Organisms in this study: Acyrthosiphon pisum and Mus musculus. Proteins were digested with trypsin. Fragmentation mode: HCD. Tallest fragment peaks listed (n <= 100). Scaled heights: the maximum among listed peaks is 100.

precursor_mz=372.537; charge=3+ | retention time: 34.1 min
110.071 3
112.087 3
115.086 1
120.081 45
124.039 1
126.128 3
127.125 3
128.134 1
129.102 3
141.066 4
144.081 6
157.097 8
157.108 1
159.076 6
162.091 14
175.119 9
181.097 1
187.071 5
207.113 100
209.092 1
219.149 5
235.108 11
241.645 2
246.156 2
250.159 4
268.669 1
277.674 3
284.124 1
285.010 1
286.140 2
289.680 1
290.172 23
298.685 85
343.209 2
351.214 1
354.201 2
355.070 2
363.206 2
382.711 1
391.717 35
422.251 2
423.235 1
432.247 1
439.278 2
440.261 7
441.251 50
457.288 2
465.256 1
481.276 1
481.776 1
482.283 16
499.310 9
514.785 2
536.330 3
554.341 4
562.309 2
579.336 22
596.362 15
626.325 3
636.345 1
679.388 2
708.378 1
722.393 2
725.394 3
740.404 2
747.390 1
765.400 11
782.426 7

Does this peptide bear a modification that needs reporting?
Modifications to report: none.

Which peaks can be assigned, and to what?
y1+ at 175.12, y2+ at 246.16, y4+ at 499.31, y4++ at 250.16, y5+ at 596.36, y5++ at 298.69, y6++ at 363.21, y7+ at 782.43, y7++ at 391.72, y8++ at 441.25, y9++ at 514.79, b2+ at 235.11, y1-H2O+ at 157.11, y4-NH3+ at 482.28, y4-NH3++ at 241.65, y5-NH3+ at 579.34, y5-NH3++ at 290.17, y6-NH3+ at 708.38, y6-H2O++ at 354.20, y7-NH3+ at 765.40, y7-H2O++ at 382.71, y8-H2O++ at 432.25, a2+ at 207.11, internal-VG-CO at 129.10, internal-VG at 157.10, internal-GE-CO at 159.08, internal-GE at 187.07, internal-GEP at 284.12, internal-VGE at 286.14, internal-PPR at 351.21, internal-PPRA at 422.25, imm(R-NH3) at 112.09, imm(F) at 120.08

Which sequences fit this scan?
SFVGEPPRAR
ID confidence: 99%
Lower-ranked matches: nothing close

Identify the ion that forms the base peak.
Peak m/z 207.113 -> a2+: the first 2 residues (SF), charge 1+, minus CO.